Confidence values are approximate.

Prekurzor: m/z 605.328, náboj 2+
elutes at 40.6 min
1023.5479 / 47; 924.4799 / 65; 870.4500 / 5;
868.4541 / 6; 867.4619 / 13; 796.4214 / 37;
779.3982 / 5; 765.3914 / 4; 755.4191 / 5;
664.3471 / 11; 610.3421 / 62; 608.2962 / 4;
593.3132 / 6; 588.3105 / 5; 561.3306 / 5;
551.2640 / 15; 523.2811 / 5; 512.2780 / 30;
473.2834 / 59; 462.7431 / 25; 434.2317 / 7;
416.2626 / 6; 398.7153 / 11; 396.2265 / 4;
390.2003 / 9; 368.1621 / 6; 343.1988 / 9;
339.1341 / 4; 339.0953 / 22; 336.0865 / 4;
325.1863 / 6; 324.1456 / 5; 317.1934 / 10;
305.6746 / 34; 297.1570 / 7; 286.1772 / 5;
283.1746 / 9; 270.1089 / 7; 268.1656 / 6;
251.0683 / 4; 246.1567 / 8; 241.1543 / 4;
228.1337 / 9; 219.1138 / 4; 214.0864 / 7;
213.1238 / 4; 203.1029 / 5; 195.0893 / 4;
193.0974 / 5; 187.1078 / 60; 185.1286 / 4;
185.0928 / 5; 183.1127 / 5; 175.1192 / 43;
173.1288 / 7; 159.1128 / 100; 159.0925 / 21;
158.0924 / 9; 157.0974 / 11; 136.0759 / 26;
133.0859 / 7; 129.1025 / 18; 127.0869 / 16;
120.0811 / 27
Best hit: SVVGAWHGVAAR, 99%
Modifications: none
Theoretical neutral mass: 1208.6414 Da
Intensity explained: 74%
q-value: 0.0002
Protein match: Kinesin motor domain-containing protein (PTSG_00960, F2TXZ8)
Measured neutral mass: 1208.641 Da
Order not shown by the fragments: S1-V2
Peak annotations: 129.1025 is internal VG-CO; 157.0974 is internal VG; 158.0924 is y1-NH3; 159.0925 is Imm-W; 159.1128 is a2; 175.1192 is y1; 187.1078 is b2; 195.0893 is internal HG; 228.1337 is internal VGA; 246.1567 is y2; 268.1656 is b3-H2O; 286.1772 is b3; 305.6746 is y6++; 317.1934 is y3; 324.1456 is internal WH; 325.1863 is b4-H2O; 343.1988 is b4; 390.2003 is y7-NH3++; 396.2265 is b5-H2O; 398.7153 is y7++; 416.2626 is y4; 434.2317 is y8++; 462.7431 is y9++; 473.2834 is y5; 512.2780 is y10++; 593.3132 is y6-NH3; 610.3421 is y6; 779.3982 is y7-NH3; 796.4214 is y7; 867.4619 is y8; 924.4799 is y9; 1023.5479 is y10

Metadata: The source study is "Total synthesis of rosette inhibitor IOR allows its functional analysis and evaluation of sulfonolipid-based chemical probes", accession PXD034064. Photoaffinity probe (7.5 µM) labelling with UV crosslinking, then click chemistry to biotin-TAMRA. Streptavidin enrichment with on-bead trypsin/Lys-C digestion, or in-gel digestion. Nano-LC on a 50 cm C18 column, DDA on Q Exactive Plus/HF. The protease used was trypsin.